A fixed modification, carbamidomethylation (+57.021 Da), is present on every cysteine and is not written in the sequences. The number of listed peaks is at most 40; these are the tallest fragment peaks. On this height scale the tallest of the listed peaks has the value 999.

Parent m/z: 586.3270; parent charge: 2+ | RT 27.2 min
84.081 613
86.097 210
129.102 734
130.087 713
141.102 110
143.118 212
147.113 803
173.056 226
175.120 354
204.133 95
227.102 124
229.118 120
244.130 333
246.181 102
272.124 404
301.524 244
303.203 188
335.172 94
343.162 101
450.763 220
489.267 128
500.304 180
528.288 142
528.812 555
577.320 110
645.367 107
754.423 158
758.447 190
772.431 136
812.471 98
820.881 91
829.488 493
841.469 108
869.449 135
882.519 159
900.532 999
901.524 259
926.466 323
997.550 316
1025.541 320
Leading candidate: DGVAALRGEGVK
Probability correct: 99%
Modifications: none
Monoisotopic mass: 1170.6357 Da
Error: +3.2 ppm
Matched intensity: 77%
Cleavages seen: 10 of 11
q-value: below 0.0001
Neutral mass: 1170.639 Da
Fragment assignments:
84.081 613 imm K-NH3
86.097 210 imm L/I
129.102 734 y(1)-H2O
130.087 713 y(1)-NH3
141.102 110 unassigned
143.118 212 unassigned
147.113 803 y(1)
173.056 226 b(2)
175.120 354 unassigned
204.133 95 unassigned
227.102 124 unassigned
229.118 120 unassigned
244.130 333 a(3)
246.181 102 y(2)
272.124 404 b(3)
301.524 244 unassigned
303.203 188 y(3)
335.172 94 unassigned
343.162 101 b(4)
450.763 220 y(9)²⁺
489.267 128 y(5)
500.304 180 y(10)²⁺
528.288 142 unassigned
528.812 555 y(11)²⁺
577.320 110 precursor-H2O²⁺
645.367 107 y(6)
754.423 158 unassigned
758.447 190 y(7)
772.431 136 unassigned
812.471 98 y(8)-NH3
820.881 91 unassigned
829.488 493 y(8)
841.469 108 unassigned
869.449 135 b(9)
882.519 159 y(9)-H2O
900.532 999 y(9)
901.524 259 unassigned
926.466 323 b(10)
997.550 316 unassigned
1025.541 320 b(11)

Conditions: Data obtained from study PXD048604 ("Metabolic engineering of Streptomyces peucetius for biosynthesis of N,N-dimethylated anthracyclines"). In terms of species, the sample is from Streptomyces peucetius subsp. caesius. Peptides were generated by digestion with trypsin. Mass spectrometer Q Exactive HF, fragmentation HCD.